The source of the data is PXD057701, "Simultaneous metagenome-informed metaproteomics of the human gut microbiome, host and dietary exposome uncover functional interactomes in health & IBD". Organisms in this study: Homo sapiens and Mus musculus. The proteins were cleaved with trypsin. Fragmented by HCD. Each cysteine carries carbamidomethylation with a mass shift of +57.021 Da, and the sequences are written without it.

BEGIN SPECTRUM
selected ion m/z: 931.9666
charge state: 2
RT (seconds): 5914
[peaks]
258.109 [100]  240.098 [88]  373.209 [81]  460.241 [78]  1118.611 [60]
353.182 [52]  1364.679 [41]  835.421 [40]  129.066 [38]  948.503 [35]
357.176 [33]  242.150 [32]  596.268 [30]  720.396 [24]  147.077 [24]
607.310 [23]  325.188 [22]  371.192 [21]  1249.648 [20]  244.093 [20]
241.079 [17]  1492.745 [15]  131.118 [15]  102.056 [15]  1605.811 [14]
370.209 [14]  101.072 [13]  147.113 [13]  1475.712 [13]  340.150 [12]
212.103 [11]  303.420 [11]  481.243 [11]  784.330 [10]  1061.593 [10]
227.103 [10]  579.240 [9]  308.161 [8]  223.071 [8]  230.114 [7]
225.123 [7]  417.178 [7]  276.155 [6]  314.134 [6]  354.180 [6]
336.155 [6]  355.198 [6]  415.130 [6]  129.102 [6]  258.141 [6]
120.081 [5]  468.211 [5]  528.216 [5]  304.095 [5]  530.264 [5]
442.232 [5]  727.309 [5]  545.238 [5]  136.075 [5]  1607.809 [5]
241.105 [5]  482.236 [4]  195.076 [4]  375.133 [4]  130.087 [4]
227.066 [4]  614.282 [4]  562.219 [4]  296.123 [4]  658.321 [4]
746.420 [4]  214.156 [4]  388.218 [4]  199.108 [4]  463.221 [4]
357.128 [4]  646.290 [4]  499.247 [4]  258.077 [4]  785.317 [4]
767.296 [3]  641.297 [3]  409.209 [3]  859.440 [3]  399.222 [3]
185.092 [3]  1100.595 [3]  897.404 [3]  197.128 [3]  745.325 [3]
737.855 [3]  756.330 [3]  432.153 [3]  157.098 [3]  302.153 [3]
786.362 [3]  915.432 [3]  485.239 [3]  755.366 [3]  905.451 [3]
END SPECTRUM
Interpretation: EQLQDMGLIDLFSPEK - 99%
Modifications: none
Mass error: +2.9 ppm
Share of listed intensity explained: 79%
Cleavages seen: 14 of 15
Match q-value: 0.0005
Precursor neutral mass: 1861.919 Da
Peak assignments:
y1 +K	147.113
y2 +E	276.155
y3 +P	373.209
y4 +S	460.241
y5 +F	607.310
y6 +L	720.396
y7 +D	835.421
y8 +I	948.503
y9 +L	1061.593
y10 +G	1118.611
y11 +M	1249.648
y12 +D	1364.679
y13 +Q	1492.745
y14 +L	1605.811
b2 +EQ	258.109
b3 +L	371.192
b4 +Q	499.247
b5 +D	614.282
b6 +M	745.325
b8 +GL	915.432
y1-18	129.102
y1-17	130.087
y2-18	258.141
y3-18	355.198
y4-18	442.232
y10-18	1100.595
y13-17	1475.712
b2-18	240.098
b2-17	241.079
b3-18	353.182
b4-18	481.243
b5-18	596.268
b6-18	727.309
b7-18	784.330
b7-17	785.317
b8-18	897.404
a1	102.056
a2	230.114
internal SP-28	157.098
internal SP	185.092
internal PE-28	199.108
internal QL-28	214.156
internal PE	227.103
internal QL	242.150
internal QD	244.093
internal SPE-18	296.123
internal MGL	302.153
internal DMG	304.095
internal SPE	314.134
internal LQD	357.176
internal QLQ	370.209
internal QDM	375.133
internal GLID	399.222
internal DMGL	417.178
internal QDMG	432.153
internal DLFS	463.221
internal QLQD	485.239
immonium Q	101.072
immonium F	120.081